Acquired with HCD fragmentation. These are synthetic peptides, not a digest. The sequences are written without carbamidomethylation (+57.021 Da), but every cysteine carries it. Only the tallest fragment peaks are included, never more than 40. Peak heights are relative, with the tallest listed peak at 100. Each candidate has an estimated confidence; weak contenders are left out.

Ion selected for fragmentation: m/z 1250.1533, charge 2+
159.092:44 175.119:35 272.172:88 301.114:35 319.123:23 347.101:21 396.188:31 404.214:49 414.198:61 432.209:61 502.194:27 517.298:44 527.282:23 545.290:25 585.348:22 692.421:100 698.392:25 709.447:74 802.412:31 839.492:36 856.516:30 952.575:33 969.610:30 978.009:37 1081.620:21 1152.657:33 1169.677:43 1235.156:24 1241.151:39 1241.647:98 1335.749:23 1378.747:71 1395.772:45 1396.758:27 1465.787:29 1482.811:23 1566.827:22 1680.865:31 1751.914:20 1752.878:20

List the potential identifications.
LSSSGIWANTSPEAELFPALRPR
Confidence in the match: very high

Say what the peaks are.
imm W 159.092 | y1 175.119 | y2 272.172 | int. SSSG 319.123 | a5 404.214 | b5-H2O 414.198 | b5 432.209 | a6 517.298 | b6-H2O 527.282 | b6 545.290 | y6-NH3 692.421 | y12²⁺ 698.392 | y6 709.447 | b8 802.412 | y7-NH3 839.492 | y7 856.516 | y8-NH3 952.575 | y8 969.610 | y17²⁺ 978.009 | y9-NH3 1081.620 | y10-NH3 1152.657 | y10 1169.677 | prec-H2O²⁺ 1241.151 | prec-NH3²⁺ 1241.647 | y12-NH3 1378.747 | y12 1395.772 | y13-NH3 1465.787 | y13 1482.811 | y14-NH3 1566.827 | y15-NH3 1680.865 | y16-NH3 1751.914